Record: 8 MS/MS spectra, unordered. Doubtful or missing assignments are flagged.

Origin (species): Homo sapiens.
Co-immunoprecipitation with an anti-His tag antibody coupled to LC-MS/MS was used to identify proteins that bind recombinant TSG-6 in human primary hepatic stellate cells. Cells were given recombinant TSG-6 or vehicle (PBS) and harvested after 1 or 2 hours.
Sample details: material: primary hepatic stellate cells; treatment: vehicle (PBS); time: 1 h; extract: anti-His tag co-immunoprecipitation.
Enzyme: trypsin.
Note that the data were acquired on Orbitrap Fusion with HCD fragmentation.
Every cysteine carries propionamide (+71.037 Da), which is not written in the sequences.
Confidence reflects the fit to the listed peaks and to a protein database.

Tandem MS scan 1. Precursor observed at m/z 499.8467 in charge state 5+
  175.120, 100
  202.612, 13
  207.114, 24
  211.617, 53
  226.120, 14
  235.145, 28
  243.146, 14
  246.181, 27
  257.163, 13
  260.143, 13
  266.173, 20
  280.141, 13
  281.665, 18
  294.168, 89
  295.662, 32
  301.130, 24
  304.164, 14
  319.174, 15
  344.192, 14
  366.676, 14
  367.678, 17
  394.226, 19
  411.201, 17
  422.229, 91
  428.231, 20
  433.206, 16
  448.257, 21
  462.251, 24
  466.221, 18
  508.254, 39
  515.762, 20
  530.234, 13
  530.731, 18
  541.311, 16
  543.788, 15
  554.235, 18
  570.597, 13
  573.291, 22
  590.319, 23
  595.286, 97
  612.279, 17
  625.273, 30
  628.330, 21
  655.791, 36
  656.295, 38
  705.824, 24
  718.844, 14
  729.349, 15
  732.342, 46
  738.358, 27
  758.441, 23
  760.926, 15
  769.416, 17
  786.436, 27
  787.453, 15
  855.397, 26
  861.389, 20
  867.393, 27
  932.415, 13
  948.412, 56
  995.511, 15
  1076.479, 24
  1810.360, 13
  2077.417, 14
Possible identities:
#1 RHQPAPVHYVSFQSEHSAFDR | 99%
Elemental formula: C111H159N35O32; Bond coverage: 17 of 20; Protein: Supervillin (SVIL, O95425)
Assigned peaks: 175.120 [y1], 202.612 [b3-H2O²⁺], 211.617 [b3²⁺], 226.120 [int. QP], 260.143 [b4²⁺], 266.173 [a2], 294.168 [b2], 295.662 [b5²⁺], 301.130 [int. HY], 344.192 [b6²⁺], 366.676 [y6²⁺], 394.226 [a3], 422.229 [b3], 462.251 [b8²⁺], 508.254 [y4], 530.234 [y9-NH3²⁺], 543.788 [b9²⁺], 570.597 [y14³⁺], 573.291 [b5-NH3], 590.319 [b5], 595.286 [y5], 612.279 [y10²⁺], 628.330 [b11-NH3²⁺], 655.791 [y11²⁺], 656.295 [y11²⁺+i], 732.342 [y6], 758.441 [a7], 769.416 [b7-NH3], 786.436 [b7], 855.397 [y14²⁺], 861.389 [y7], 948.412 [y8], 1076.479 [y9]

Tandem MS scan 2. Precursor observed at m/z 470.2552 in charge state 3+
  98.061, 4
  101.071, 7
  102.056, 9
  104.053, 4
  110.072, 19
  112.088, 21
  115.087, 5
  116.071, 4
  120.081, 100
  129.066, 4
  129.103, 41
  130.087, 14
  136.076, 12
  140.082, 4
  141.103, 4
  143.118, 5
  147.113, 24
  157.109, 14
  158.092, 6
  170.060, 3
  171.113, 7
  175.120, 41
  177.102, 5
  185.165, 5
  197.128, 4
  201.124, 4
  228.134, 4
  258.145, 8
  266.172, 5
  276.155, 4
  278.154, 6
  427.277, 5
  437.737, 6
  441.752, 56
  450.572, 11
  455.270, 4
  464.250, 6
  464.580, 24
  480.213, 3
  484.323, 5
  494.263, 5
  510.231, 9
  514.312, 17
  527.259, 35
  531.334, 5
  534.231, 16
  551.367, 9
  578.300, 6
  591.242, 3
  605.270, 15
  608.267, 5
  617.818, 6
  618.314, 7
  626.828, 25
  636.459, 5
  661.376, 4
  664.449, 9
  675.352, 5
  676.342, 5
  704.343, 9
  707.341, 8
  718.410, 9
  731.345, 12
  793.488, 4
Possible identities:
#1 RPTGDFGFSLRR | 99%
Elemental formula: C62H97N21O17; Bond coverage: 6 of 11; Protein: Unconventional myosin-XVIIIa (MYO18A, Q92614)
Assigned peaks: 112.088 [imm(R-NH3)], 120.081 [imm(F)], 157.109 [y1-H2O], 158.092 [y1-NH3], 175.120 [y1], 201.124 [int. SL], 266.172 [y4²⁺], 427.277 [y3-NH3], 441.752 [y7²⁺], 464.250 [parent-H2O³⁺], 464.580 [parent-NH3³⁺], 510.231 [b5-NH3], 514.312 [y4-NH3], 527.259 [b5], 531.334 [y4], 578.300 [y10²⁺], 617.818 [b11²⁺], 618.314 [y11-NH3²⁺], 626.828 [y11²⁺], 661.376 [y5-NH3], 718.410 [y6-NH3], 731.345 [b7]

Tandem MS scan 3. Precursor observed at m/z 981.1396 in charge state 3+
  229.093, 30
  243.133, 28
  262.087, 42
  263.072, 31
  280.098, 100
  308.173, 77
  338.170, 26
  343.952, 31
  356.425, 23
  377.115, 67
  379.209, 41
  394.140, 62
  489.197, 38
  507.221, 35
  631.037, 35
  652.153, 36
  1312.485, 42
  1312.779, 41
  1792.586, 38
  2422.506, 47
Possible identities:
#1 VAHAKEENLSMHQM[+15.9949]LDQTLLELNNM[+15.9949] | 30%
#2 VAHAKEENLSM[+15.9949]HQMLDQTLLELNNM[+15.9949] | 25%
The doubt is over which residue is modified.
Assigned peaks, assuming the first: 229.093 [int. NN], 243.133 [int. LE], 262.087 [y2-H2O], 263.072 [y2-NH3], 280.098 [y2], 308.173 [b3], 377.115 [y3-NH3], 379.209 [b4], 394.140 [y3], 507.221 [y4]

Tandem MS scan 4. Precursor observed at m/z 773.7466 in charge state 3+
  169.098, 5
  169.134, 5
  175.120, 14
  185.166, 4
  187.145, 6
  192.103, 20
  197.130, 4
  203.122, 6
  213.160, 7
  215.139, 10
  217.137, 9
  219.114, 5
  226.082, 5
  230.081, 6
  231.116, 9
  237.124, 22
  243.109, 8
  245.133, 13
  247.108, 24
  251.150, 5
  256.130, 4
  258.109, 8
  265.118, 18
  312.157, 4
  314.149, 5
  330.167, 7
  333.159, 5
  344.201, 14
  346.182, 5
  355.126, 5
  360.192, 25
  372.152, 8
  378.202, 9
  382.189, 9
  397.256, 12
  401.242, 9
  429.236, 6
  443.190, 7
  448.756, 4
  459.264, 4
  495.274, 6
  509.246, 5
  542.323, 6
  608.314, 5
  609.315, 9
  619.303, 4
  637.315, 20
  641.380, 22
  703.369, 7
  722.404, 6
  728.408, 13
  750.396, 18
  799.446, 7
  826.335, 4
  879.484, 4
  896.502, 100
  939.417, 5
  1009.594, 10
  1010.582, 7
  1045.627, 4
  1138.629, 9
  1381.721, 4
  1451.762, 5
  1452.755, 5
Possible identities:
#1 YTIMVLFANQEIPASPFHIK | 99%
Elemental formula: C110H167N25O28S; Bond coverage: 12 of 19; Protein: Filamin-C (FLNC, Q14315)
Assigned peaks: 169.098 [int. PA], 185.166 [int. VL-CO], 187.145 [int. TI-CO], 197.130 [int. TI-H2O], 203.122 [int. MV-CO], 213.160 [int. VL], 215.139 [int. TI], 217.137 [int. IM-CO], 219.114 [int. FA], 231.116 [int. MV], 237.124 [a2], 243.109 [int. NQ], 245.133 [int. IM], 247.108 [b2-H2O], 251.150 [int. HI], 256.130 [int. PAS], 258.109 [int. QE], 265.118 [b2], 314.149 [int. ANQ], 333.159 [int. FAN], 344.201 [int. IMV], 346.182 [int. TIM], 360.192 [b3-H2O], 372.152 [int. NQE], 378.202 [b3], 382.189 [int. PFH], 397.256 [y3], 443.190 [int. ANQE], 448.756 [y8²⁺], 495.274 [int. PFHI], 509.246 [b4], 608.314 [b5], 637.315 [int. PASPFH], 641.380 [y5], 728.408 [y6], 799.446 [y7], 879.484 [y8-NH3], 896.502 [y8], 1009.594 [y9], 1138.629 [y10], 1451.762 [y13], 1452.755 [y13+i]

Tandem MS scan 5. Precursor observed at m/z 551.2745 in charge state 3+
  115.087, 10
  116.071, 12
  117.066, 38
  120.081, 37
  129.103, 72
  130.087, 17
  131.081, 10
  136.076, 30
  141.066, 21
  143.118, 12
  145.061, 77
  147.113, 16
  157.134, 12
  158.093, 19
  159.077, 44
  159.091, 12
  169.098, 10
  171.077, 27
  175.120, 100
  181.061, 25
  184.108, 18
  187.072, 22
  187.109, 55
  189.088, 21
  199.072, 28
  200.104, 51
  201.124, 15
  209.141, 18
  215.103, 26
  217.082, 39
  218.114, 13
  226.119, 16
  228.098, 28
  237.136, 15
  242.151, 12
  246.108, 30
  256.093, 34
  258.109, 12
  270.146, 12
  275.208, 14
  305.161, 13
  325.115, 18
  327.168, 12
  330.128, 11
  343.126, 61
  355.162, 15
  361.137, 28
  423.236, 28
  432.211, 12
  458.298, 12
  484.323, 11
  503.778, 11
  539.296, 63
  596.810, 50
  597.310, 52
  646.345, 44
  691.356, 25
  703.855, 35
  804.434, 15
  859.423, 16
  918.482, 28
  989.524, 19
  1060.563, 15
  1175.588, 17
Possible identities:
#1 SGTDVDAANLRETFR | 99%
Elemental formula: C68H110N22O26; Bond coverage: 8 of 14; Protein: Caspase-3 (CASP3, P42574)
Assigned peaks: 117.066 [a2], 120.081 [imm(F)], 131.081 [int. GT-CO], 141.066 [int. GT-H2O], 145.061 [b2], 158.093 [y1-NH3], 159.077 [int. GT], 175.120 [y1], 187.072 [int. DA], 187.109 [int. DV-CO], 189.088 [int. TD-CO], 199.072 [int. TD-H2O], 215.103 [int. DV], 217.082 [int. TD], 218.114 [a3], 228.098 [b3-H2O], 246.108 [b3], 258.109 [int. DAA], 305.161 [y2-NH3], 330.128 [int. DVD], 343.126 [b4-H2O], 361.137 [b4], 423.236 [y3], 503.778 [y8²⁺], 539.296 [y9²⁺], 596.810 [y10²⁺], 597.310 [y10²⁺+i], 646.345 [y11²⁺], 691.356 [y5-NH3], 703.855 [y12²⁺], 804.434 [y6-NH3], 918.482 [y7-NH3], 989.524 [y8-NH3], 1060.563 [y9-NH3], 1175.588 [y10-NH3]

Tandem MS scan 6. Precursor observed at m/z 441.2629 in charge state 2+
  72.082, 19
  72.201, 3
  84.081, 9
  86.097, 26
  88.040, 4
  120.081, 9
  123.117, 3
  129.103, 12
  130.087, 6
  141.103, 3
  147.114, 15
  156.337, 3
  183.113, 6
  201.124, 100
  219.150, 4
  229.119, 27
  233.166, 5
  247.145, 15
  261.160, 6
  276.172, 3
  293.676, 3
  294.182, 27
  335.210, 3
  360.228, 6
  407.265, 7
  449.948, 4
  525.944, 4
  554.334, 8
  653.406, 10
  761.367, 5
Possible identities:
#1 DLVFIFK | 99%
Elemental formula: C45H68N8O10; Bond coverage: 5 of 6; Protein: Stromelysin-1 (MMP3, P08254)
Assigned peaks: 72.082 [imm(V)], 84.081 [imm(K-NH3)], 86.097 [imm(L/I)], 88.040 [a1], 120.081 [imm(F)], 129.103 [y1-H2O], 130.087 [y1-NH3], 147.114 [y1], 201.124 [a2], 219.150 [int. VF-CO], 229.119 [b2], 233.166 [int. FI-CO], 247.145 [int. VF], 261.160 [int. FI], 276.172 [y2-H2O], 294.182 [y2], 360.228 [int. LVF], 407.265 [y3], 554.334 [y4], 653.406 [y5]

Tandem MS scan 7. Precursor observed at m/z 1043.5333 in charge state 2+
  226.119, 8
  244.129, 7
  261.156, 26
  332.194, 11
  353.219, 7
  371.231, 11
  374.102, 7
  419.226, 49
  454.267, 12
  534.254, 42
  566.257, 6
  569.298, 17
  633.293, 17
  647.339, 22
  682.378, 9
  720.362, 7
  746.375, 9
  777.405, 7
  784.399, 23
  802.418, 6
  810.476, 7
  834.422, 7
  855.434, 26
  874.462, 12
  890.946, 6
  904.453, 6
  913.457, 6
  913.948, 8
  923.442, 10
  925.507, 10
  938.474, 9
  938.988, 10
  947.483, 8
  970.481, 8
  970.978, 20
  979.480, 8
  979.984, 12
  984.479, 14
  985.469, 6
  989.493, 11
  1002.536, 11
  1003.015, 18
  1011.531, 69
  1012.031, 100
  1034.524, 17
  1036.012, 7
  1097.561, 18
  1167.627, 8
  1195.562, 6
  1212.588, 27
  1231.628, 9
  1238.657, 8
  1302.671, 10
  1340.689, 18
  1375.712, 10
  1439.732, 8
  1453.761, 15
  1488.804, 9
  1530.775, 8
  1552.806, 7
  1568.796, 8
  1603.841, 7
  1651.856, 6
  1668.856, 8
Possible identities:
#1 KLEM[+15.9949]DLKDLEAHIDSANK | 99%
Elemental formula: C88H148N24O32S; Bond coverage: 16 of 17; Protein: Myosin-9 (MYH9, P35579)
Assigned peaks: 244.129 [y2-NH3], 261.156 [y2], 332.194 [y3], 353.219 [b3-H2O], 371.231 [b3], 419.226 [y4], 454.267 [b4-CH4SO], 534.254 [y5], 569.298 [b5-CH4SO], 633.293 [b5], 647.339 [y6], 682.378 [b6-CH4SO], 720.362 [b12²⁺], 746.375 [b6], 784.399 [y7], 810.476 [b7-CH4SO], 834.422 [b14²⁺], 855.434 [y8], 904.453 [b16-H2O²⁺], 913.457 [b16²⁺], 925.507 [b8-CH4SO], 947.483 [y17-CH4SO²⁺], 970.481 [b17²⁺], 970.978 [y17-NH3²⁺], 979.480 [y17²⁺], 979.984 [y17²⁺+i], 984.479 [y9], 989.493 [b8], 1011.531 [parent-CH4SO²⁺], 1012.031 [parent-CH4SO²⁺+i], 1034.524 [parent-H2O²⁺], 1097.561 [y10], 1167.627 [b10-CH4SO], 1195.562 [y11-NH3], 1212.588 [y11], 1231.628 [b10], 1302.671 [b11], 1340.689 [y12], 1439.732 [b12], 1453.761 [y13], 1488.804 [b13-CH4SO], 1552.806 [b13], 1568.796 [y14], 1603.841 [b14-CH4SO]

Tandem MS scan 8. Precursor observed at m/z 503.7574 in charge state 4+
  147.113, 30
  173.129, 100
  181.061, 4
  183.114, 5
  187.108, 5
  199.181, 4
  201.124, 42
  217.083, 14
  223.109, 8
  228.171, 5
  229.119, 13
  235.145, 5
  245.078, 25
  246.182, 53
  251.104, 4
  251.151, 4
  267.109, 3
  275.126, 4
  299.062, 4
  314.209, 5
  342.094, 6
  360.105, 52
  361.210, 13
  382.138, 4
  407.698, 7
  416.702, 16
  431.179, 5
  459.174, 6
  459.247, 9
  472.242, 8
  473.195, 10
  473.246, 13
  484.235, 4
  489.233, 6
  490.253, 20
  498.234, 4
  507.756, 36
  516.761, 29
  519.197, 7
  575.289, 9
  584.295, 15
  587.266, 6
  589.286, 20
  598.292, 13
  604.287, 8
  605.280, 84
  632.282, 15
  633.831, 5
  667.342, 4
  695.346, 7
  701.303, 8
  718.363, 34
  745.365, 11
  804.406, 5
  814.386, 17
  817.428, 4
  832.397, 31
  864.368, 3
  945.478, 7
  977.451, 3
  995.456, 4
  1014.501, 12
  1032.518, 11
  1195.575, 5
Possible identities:
#1 SLLDEHHISYVIDEDVK | 99%
Elemental formula: C89H138N22O31; Bond coverage: 12 of 16; Protein: Cytospin-A (SPECC1L, Q69YQ0)
Assigned peaks: 147.113 [y1], 173.129 [a2], 183.114 [b2-H2O], 201.124 [b2], 217.083 [int. DE-CO], 223.109 [int. SY-CO], 228.171 [y2-H2O], 229.119 [int. LD], 245.078 [int. DE], 246.182 [y2], 251.104 [int. SY], 251.151 [int. HI], 267.109 [int. EH], 275.126 [int. HH], 314.209 [b3], 342.094 [int. DED-H2O], 360.105 [int. DED], 361.210 [y3], 382.138 [int. DEH], 407.698 [b7-H2O²⁺], 416.702 [b7²⁺], 459.174 [int. DEDV], 472.242 [y4-H2O], 473.246 [b8²⁺], 490.253 [y4], 507.756 [b9-H2O²⁺], 516.761 [b9²⁺], 519.197 [int. DEHH], 587.266 [y5-H2O], 589.286 [b10-H2O²⁺], 598.292 [b10²⁺], 605.280 [y5], 718.363 [y6], 804.406 [a7], 814.386 [b7-H2O], 817.428 [y7], 832.397 [b7], 945.478 [b8], 1014.501 [b9-H2O], 1032.518 [b9], 1195.575 [b10]